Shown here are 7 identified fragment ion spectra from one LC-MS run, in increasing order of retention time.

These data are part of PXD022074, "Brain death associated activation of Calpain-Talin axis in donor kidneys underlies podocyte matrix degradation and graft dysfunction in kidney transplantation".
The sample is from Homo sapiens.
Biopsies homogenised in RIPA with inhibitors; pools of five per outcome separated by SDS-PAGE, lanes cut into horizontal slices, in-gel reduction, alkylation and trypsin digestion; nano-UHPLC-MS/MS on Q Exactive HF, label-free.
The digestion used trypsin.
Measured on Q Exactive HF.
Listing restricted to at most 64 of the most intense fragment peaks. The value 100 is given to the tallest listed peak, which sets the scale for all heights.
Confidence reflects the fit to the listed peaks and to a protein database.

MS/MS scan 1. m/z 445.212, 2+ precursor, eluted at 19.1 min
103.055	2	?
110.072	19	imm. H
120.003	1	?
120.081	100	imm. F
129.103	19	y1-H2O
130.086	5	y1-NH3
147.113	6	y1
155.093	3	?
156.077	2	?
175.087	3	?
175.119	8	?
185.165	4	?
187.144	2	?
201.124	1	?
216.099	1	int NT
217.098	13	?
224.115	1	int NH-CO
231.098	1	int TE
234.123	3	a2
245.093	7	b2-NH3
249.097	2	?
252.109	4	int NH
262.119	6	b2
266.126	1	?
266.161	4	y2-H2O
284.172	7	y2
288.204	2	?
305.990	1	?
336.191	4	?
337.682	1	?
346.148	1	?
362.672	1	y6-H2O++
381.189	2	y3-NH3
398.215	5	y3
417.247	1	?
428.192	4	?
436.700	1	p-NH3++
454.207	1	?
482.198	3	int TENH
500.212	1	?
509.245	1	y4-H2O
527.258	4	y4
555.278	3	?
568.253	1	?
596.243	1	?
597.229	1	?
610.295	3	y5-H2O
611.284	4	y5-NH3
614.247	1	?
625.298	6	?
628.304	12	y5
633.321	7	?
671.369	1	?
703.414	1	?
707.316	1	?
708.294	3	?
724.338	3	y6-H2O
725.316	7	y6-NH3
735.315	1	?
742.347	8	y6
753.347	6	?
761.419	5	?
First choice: FNTENHK
Probability correct: 99%
Formula: C38H56N12O13; Source protein: Xylulose kinase (XYLB, O75191)

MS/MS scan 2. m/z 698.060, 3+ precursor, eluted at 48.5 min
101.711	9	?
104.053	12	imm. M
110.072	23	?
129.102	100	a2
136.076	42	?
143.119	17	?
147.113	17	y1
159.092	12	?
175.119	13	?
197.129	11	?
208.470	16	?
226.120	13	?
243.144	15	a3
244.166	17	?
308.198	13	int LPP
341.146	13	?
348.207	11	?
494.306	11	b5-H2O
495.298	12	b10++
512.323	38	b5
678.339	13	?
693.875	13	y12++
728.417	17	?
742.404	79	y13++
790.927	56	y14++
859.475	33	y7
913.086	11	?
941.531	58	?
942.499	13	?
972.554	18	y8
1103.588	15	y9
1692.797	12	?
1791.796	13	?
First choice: GVNKLPPPSVMIEEINARK
Probability correct: 90%
Formula: C92H158N26O27S; Source protein: Flavin-containing monooxygenase 1 (FMO1, Q01740)

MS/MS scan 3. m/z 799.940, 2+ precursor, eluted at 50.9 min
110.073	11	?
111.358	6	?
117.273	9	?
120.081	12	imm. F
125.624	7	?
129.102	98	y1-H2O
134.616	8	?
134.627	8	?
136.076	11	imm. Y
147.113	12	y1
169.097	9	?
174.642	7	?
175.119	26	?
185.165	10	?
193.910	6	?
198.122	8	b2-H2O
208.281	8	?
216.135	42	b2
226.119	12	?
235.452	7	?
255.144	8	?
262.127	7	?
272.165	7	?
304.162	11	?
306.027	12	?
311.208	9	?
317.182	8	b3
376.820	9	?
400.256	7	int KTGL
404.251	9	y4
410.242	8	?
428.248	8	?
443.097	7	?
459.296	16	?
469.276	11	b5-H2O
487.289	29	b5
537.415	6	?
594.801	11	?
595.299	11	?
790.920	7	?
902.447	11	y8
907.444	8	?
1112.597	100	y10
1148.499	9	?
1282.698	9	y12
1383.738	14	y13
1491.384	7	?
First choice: SKTGLPLSTYFSAVK
Probability correct: 90%
Formula: C74H119N17O22

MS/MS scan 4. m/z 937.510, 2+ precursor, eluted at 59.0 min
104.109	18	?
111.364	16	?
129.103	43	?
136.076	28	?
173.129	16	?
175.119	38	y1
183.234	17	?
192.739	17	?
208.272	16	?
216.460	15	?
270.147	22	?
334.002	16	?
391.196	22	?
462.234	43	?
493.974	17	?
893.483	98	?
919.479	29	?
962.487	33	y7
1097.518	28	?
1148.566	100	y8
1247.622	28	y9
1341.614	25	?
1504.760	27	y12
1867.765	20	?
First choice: KLQSGLVWTNC(cam)WLIR
Probability correct: 90%
Formula: C86H136N24O21S; Source protein: 2-aminomuconic semialdehyde dehydrogenase (ALDH8A1, Q9H2A2)

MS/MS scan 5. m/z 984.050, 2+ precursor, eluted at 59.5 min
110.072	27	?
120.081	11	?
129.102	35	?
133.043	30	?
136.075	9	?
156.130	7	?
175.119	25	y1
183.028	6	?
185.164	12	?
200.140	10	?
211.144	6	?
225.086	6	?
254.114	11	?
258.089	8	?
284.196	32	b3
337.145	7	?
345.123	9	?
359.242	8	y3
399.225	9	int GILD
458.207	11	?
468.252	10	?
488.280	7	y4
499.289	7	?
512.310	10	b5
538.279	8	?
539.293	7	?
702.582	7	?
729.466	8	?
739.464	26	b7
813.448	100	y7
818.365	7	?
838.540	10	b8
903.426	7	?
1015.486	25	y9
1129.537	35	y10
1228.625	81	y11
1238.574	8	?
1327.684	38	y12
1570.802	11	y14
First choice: LGILDKVVNSDPVEEAIR
Probability correct: 90%
Formula: C86H147N23O29; Source protein: Peroxisomal bifunctional enzyme (EHHADH, Q08426)

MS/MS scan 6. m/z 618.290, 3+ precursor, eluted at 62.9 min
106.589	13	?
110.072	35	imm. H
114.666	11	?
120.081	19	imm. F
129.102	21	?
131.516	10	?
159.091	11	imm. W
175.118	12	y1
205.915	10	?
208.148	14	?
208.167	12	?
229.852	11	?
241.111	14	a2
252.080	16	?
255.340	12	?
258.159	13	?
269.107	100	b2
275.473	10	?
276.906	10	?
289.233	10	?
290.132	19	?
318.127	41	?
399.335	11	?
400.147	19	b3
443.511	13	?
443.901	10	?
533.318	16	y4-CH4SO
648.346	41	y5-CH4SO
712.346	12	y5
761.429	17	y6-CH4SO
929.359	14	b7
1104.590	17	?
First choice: MHMWVEDVLDKFM(ox)R
Probability correct: 90%
Formula: C82H125N21O22S3; Source protein: Prenylcysteine oxidase 1 (PCYOX1, Q9UHG3)

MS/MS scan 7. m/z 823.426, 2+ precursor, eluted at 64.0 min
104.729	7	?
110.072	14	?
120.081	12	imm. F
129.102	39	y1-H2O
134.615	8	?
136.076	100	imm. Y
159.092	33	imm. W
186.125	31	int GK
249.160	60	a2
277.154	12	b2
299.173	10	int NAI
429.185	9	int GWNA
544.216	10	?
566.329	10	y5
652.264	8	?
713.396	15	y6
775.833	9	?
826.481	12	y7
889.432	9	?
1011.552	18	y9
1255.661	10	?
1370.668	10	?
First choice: YLDGWNAIFSFGKK
Probability correct: 90%
Formula: C80H112N18O20; Source protein: Sterol 26-hydroxylase, mitochondrial (CYP27A1, Q02318)